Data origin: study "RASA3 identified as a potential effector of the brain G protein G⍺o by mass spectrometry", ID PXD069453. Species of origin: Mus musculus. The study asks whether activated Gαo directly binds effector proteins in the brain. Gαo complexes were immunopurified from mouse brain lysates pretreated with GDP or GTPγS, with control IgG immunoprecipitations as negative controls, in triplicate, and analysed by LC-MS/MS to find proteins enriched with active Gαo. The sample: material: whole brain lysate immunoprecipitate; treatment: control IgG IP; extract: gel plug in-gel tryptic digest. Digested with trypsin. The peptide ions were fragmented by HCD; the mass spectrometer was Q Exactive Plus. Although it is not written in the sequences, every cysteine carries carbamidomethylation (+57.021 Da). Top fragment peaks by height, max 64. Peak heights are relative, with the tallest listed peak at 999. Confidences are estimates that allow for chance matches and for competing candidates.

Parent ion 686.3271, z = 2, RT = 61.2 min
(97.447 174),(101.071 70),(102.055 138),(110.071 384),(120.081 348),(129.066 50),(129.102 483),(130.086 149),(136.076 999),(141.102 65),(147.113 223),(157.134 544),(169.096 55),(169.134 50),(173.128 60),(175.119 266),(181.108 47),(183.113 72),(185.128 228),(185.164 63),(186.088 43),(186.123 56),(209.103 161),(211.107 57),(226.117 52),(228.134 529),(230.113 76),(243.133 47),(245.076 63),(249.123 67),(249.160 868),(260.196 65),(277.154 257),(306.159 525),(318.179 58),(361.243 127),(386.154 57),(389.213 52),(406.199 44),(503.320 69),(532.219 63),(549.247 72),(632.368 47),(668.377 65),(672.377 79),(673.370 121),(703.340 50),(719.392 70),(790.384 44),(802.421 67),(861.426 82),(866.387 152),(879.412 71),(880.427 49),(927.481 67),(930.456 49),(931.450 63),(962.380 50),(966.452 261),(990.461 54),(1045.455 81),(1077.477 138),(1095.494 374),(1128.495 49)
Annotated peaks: E immonium at 102.06 | y1-H2O at 129.10 | y1-NH3 at 130.09 | Y immonium at 136.08 | y1 at 147.11 | a2 at 249.16 | y2 at 260.20 | b2 at 277.15 | y3 at 361.24 | b3 at 406.20 | y5 at 503.32 | y7 at 719.39 | y8 at 879.41 | y9 at 966.45 | y10-H2O at 1077.48 | y10 at 1095.49
Ranking:
* YLESCSEAATLK [0.99]
Modifications: only the fixed ones; Precursor error: +0.6 ppm; Measured neutral mass: 1370.640 Da